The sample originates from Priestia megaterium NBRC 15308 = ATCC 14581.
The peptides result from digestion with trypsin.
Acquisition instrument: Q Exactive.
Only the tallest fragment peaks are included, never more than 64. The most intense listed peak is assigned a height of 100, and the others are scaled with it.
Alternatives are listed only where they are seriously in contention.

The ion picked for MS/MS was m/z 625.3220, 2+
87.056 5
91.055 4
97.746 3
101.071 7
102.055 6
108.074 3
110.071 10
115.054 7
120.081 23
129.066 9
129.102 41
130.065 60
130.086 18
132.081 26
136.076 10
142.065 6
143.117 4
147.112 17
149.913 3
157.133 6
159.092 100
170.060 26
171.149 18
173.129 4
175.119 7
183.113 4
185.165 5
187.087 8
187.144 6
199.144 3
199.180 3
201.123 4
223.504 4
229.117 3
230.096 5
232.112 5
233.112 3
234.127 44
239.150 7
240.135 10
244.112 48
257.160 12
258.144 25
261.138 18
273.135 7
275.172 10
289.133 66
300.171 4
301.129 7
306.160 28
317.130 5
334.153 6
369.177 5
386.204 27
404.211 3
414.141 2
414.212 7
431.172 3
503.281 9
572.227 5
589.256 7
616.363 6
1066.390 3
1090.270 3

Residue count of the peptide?
Residue count: 9.

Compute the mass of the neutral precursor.
The calculation (m/z − 1.00728) × 2 returns 1248.629 Da.

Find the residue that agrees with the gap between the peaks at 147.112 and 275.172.
Between the peaks lies a gap of 128.060, matching glutamine (Q), for which the residue mass is 128.059.

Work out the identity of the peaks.
mz,ion
147.112,y1 +K
275.172,y2 +Q
404.211,y3 +E
503.281,y4 +V
616.363,y5 +L
334.153,b2 +WF
129.102,y1-H2O
130.086,y1-NH3
257.160,y2-H2O
258.144,y2-NH3
386.204,y3-H2O
300.171,y5-NH3++
431.172,b3-NH3
306.160,a2
414.212,int NWL
87.056,immonium N
101.071,immonium Q
102.055,immonium E
120.081,immonium F
159.092,immonium W

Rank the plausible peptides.
WFNWLVEQK
Certainty: confident

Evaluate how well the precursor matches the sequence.
Theoretical m/z 625.3218; mass error +0.2 ppm.